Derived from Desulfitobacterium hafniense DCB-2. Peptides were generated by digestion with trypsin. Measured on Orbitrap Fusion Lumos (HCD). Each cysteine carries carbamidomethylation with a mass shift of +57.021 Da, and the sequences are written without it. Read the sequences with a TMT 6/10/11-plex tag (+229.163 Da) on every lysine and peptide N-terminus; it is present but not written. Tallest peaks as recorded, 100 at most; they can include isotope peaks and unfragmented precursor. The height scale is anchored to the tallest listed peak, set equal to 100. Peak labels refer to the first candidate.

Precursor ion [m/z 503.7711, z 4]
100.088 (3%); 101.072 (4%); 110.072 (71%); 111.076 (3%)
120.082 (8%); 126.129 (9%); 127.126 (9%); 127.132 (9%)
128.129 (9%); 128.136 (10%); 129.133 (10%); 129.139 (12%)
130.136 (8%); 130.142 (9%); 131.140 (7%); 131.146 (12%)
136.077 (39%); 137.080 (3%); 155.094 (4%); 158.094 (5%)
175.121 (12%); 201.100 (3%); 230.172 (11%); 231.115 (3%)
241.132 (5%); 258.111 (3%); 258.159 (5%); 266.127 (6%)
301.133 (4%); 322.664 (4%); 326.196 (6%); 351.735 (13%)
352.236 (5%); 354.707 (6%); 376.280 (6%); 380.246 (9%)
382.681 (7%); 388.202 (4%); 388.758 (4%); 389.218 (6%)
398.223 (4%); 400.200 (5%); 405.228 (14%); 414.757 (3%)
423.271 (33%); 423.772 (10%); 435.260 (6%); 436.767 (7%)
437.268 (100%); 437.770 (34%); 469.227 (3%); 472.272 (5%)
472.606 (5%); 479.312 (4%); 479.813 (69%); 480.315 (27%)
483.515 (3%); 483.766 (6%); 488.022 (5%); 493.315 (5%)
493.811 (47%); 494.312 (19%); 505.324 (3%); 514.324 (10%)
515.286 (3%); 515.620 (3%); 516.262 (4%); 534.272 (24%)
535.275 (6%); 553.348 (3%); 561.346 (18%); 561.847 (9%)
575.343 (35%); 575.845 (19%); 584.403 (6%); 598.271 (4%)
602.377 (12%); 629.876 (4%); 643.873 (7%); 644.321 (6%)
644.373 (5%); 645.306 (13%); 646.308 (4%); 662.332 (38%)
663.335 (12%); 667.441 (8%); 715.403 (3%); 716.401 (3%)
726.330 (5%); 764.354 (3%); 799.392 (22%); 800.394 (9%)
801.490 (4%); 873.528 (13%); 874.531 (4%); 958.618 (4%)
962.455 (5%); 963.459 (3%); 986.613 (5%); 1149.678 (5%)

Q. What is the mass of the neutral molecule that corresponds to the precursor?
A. Using (m/z − 1.00728) × 4, the mass is 2011.055 Da.

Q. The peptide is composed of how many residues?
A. Length: 12 residues.

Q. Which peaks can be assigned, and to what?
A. y1 175.121 | y3 469.227 | y4 598.271 | y5 726.330 | b2++ 351.735 | b3++ 380.246 | b4 873.528 | b4++ 437.268 | b5 986.613 | b5++ 493.811 | b6 1149.678 | b6++ 575.343 | b7++ 643.873 | b8+++ 472.272 | b9+++ 515.286 | y1-NH3 158.094 | y2-CH4SO 258.159 | y3-CH4SO 405.228 | y4-CH4SO 534.272 | y5-CH4SO 662.332 | y6-CH4SO 799.392 | y7-CH4SO 962.455 | a5 958.618 | QE internal 258.111 | HQ internal 266.127 | YH internal 301.133 | imm. Q 101.072 | imm. H 110.072 | imm. F 120.082 | imm. Y 136.077 | tag ion 230.172 | reporter 126.129 | reporter 127.126 | reporter 127.132 | reporter 128.129 | reporter 128.136 | reporter 129.133 | reporter 129.139 | reporter 130.136 | reporter 130.142 | reporter 131.140 | reporter 131.146 | imm. H 13C 111.076 | imm. Y 13C 137.080 | b2++ 13C 352.236 | b4++ 13C 437.770 | b8+++ 13C 472.606 | b5++ 13C 494.312 | b9+++ 13C 515.620 | y4-CH4SO 13C 535.275 | b6++ 13C 575.845 | b7++ 13C 644.373 | y5-CH4SO 13C 663.335 | y6-CH4SO 13C 800.394 | b4 13C 874.531 | y7-CH4SO 13C 963.459

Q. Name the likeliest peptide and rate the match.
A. KDGNIYHQEFM[+15.9949]R
Conf.: 99%

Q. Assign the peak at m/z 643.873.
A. m/z 643.873 is assigned as b7++, that is, the first 7 residues (KDGNIYH), charge 2+.

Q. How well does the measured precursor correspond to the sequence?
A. The calculated m/z is 503.7661, so the error is +10.0 ppm.